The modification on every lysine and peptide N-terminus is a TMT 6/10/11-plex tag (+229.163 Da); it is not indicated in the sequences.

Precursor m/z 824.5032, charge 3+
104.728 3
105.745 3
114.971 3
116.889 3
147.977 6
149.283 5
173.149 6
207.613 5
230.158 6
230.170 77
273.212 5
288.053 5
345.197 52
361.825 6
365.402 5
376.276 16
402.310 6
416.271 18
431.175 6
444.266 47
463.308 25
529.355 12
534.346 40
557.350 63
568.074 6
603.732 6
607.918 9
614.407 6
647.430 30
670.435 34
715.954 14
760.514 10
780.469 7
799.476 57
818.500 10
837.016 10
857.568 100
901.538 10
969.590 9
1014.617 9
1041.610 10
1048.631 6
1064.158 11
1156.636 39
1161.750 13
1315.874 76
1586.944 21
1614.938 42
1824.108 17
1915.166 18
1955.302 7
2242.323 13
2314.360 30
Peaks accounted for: 376.28 (y1); 463.31 (y2); 534.35 (y3); 647.43 (y4); 760.51 (y5); 857.57 (y6); 607.92 (y7++); 1315.87 (y8); 715.95 (y9++); 780.47 (y10++); 837.02 (y11++); 901.54 (y12++); 1915.17 (y13); 1014.62 (y14++); 1064.16 (y15++); 345.20 (b1); 444.27 (b2); 557.35 (b3); 670.44 (b4); 799.48 (b5); 1041.61 (b7); 1156.64 (b8); 1614.94 (b10); 969.59 (b13++); 416.27 (a2); 529.36 (a3); 1586.94 (a10); 818.50 (parent-H2O+++); 230.17 (cleaved tag)
Proposed sequence: DVIIEIEDTKPLLASK
Conf.: secure
Chemical formula: C104[13C]12H198N21[15N]3O33
Error: +0.4 ppm
Protein match: Myoferlin (MYOF, A0A8C0N0J5)
Protein's organism: Canis lupus

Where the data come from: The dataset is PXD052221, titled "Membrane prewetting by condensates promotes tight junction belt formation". The specimen is from Canis lupus familiaris. Conditions of this sample: strain: MDCK-II. The proteins underwent trypsin digestion. Acquisition instrument: Orbitrap Fusion Lumos.